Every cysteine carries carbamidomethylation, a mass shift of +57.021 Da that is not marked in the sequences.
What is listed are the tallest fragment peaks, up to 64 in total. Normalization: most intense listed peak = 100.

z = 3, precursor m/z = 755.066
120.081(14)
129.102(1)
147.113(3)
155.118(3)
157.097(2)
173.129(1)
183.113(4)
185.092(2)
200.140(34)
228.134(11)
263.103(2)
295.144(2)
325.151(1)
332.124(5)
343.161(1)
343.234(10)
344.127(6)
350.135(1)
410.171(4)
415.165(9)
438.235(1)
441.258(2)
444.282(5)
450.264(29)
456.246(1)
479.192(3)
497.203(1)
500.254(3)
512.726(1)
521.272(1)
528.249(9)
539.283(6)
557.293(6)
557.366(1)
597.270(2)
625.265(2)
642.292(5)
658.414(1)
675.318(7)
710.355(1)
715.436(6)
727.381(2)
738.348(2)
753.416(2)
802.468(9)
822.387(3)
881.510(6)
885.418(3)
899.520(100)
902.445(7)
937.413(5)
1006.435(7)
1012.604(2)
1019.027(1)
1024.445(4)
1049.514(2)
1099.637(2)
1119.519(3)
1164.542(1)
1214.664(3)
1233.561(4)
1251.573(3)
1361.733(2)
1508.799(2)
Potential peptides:
* NLPMDAIFFDSIPSGTLTPVK | 99%
Explained intensity: 86% | Backbone bonds with an ion: 15 of 20 | Source protein: Mis18-binding protein 1 (MIS18BP1, Q6P0N0) | Order not fixed by the main ion series: N1-L2, P3-A6, P19-V20
Fragment annotation:
120.081: imm(F)
129.102: y(1)-H2O
147.113: y(1)
157.097: internal-PS-CO
185.092: internal-PS
200.140: a(2)
228.134: b(2)
263.103: internal-FD
295.144: internal-FF
332.124: internal-FDS-H2O
343.161: internal-PSGT
343.234: y(3)
344.127: internal-PMD
350.135: internal-FDS
410.171: internal-FFD
415.165: internal-PMDA
441.258: y(9)-H2O++
444.282: y(4)
450.264: y(9)++
456.246: internal-PSGTL
497.203: internal-FFDS
528.249: internal-PMDAI
557.293: internal-PSGTLT
557.366: y(5)
625.265: b(6)-NH3
642.292: b(6)
658.414: y(6)
675.318: internal-PMDAIF
715.436: y(7)
738.348: b(7)-NH3
802.468: y(8)
881.510: y(9)-H2O
885.418: b(8)-NH3
899.520: y(9)
902.445: b(8)
1012.604: y(10)
1049.514: b(9)
1099.637: y(11)
1164.542: b(10)
1214.664: y(12)
1233.561: b(11)-H2O
1251.573: b(11)
1361.733: y(13)
1508.799: y(14)

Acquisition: Origin (species): Homo sapiens. Experimental condition: strain: U2OS; material: cells; method: Q Exactive HF; fraction: F5. Protease for the digest: trypsin. Fragmentation = HCD.